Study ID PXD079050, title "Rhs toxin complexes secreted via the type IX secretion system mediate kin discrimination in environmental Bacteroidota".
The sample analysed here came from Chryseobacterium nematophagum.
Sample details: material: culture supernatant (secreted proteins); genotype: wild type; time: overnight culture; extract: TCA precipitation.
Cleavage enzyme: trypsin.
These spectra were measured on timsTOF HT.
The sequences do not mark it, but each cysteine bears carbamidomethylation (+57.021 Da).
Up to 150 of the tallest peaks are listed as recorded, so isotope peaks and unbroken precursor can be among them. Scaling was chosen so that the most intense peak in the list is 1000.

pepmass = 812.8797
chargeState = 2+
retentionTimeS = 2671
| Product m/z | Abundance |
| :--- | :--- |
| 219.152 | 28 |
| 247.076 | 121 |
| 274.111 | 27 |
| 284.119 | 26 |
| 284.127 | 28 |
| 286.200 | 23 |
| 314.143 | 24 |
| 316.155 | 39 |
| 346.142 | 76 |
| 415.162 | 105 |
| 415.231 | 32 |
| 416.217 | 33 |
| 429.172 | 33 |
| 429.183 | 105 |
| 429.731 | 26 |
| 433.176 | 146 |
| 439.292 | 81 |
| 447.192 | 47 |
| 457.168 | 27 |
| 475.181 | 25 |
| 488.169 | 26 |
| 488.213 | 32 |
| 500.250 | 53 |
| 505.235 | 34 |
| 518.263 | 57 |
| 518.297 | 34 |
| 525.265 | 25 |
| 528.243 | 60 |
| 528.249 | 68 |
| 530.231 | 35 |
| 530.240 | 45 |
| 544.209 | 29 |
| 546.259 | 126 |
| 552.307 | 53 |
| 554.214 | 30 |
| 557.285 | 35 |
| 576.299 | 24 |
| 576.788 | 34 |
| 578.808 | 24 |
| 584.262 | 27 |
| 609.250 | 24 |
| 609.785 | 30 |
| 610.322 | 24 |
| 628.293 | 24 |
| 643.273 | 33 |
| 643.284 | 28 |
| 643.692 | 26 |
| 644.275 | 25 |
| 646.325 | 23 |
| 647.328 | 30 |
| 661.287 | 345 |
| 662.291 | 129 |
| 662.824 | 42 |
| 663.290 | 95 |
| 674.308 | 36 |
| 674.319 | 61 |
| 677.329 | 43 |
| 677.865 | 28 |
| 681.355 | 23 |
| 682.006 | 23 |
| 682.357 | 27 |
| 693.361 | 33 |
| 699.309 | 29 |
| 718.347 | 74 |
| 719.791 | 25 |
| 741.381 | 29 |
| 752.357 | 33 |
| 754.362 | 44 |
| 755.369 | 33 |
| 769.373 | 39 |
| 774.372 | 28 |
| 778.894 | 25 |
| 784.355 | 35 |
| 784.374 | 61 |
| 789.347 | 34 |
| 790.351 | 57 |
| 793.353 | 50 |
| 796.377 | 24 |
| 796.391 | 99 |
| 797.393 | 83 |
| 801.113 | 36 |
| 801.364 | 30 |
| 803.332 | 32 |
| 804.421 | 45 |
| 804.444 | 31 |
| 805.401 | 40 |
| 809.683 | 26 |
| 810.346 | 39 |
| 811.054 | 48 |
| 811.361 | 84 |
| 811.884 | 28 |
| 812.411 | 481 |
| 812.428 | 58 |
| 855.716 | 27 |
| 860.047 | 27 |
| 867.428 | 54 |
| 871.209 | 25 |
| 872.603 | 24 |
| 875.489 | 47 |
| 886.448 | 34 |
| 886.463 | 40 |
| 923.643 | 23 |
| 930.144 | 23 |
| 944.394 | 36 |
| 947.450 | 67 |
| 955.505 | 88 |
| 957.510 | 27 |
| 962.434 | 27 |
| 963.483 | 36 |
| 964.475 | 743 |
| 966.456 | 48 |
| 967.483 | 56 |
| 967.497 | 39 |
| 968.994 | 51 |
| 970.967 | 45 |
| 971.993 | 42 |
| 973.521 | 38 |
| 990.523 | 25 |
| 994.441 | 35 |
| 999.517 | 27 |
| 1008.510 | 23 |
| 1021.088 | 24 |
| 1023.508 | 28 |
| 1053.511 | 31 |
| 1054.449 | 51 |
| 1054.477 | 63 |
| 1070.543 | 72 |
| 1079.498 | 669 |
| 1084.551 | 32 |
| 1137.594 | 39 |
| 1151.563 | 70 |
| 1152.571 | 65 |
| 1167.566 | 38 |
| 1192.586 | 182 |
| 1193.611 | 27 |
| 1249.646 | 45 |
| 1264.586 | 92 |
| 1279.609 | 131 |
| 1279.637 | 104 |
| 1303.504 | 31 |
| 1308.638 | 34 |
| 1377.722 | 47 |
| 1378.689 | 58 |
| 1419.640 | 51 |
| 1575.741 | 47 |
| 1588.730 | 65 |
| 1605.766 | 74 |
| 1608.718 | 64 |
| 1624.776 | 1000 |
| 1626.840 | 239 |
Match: MDVSLDPADYNISGK, secure
PTMs: none
Monoisotopic mass: 1623.7450 Da
Precursor error: -0.1 ppm
Cleavages seen: 9 of 14
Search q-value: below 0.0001
Organism: Chryseobacterium nematophagum
Marked peaks: b2 = 247.08; b3 = 346.14; b4-H2O = 415.16; b4 = 433.18; a5 = 518.26; y5 = 518.30; b5-H2O = 528.25; b5 = 546.26; b6-H2O = 643.27; b6-H2O iso1 = 644.28; b6 = 661.29; b6 iso1 = 662.29; b6 iso2 = 663.29; int PADYNI = 674.32; y6 = 681.36; y7 = 796.39; y7 iso1 = 797.39; y8 = 867.43; b9 = 944.39; y9-NH3 = 947.45; y9 = 964.48; y10 = 1079.50; y11 = 1192.59; y12 = 1279.61; y13 = 1378.69